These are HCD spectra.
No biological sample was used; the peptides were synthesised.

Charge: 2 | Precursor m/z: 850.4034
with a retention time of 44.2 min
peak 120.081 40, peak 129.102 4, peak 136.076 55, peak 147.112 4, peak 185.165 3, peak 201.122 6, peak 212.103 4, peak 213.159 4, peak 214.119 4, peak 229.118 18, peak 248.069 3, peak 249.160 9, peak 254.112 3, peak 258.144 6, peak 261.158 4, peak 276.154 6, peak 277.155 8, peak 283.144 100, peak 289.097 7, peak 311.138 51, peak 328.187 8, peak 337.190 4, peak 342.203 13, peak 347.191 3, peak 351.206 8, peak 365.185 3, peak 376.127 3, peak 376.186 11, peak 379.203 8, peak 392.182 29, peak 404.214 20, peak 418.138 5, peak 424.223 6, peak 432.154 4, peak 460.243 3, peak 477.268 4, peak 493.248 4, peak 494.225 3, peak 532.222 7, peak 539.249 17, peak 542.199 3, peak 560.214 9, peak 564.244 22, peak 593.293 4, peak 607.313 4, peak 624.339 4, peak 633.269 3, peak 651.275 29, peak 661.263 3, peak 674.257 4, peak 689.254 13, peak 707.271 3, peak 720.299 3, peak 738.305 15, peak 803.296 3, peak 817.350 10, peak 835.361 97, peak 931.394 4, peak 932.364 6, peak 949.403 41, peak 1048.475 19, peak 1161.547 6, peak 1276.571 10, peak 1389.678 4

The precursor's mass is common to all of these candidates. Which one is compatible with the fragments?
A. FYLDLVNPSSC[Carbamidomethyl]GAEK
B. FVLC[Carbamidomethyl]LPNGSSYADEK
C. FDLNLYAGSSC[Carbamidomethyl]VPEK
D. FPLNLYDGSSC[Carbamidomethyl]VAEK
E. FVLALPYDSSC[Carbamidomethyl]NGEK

A, sequence FYLDLVNPSSC[Carbamidomethyl]GAEK.

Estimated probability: 99%
Peaks accounted for:
- 120.081: imm(F)
- 129.102: y1-H2O
- 136.076: imm(Y)
- 147.112: y1
- 185.165: LV-CO internal
- 201.122: LD-CO internal
- 212.103: NP internal
- 213.159: LV internal
- 214.119: VN internal
- 229.118: LD internal
- 248.069: SC[Carbamidomethyl] internal
- 249.160: YL-CO internal
- 258.144: y2-H2O
- 276.154: y2
- 277.155: YL internal
- 283.144: a2
- 289.097: C[Carbamidomethyl]GA internal
- 311.138: b2
- 328.187: DLV internal
- 342.203: LDL internal
- 347.191: y3
- 376.127: SC[Carbamidomethyl]GA internal
- 392.182: YLD internal
- 404.214: y4
- 418.138: C[Carbamidomethyl]GAE internal
- 424.223: b3
- 432.154: PSSC[Carbamidomethyl] internal
- 539.249: b4
- 560.214: PSSC[Carbamidomethyl]GA internal
- 564.244: y5
- 633.269: y6-H2O
- 651.275: y6
- 720.299: y7-H2O
- 738.305: y7
- 817.350: y8-H2O
- 835.361: y8
- 931.394: y9-H2O
- 932.364: y9-NH3
- 949.403: y9
- 1048.475: y10
- 1161.547: y11
- 1276.571: y12
- 1389.678: y13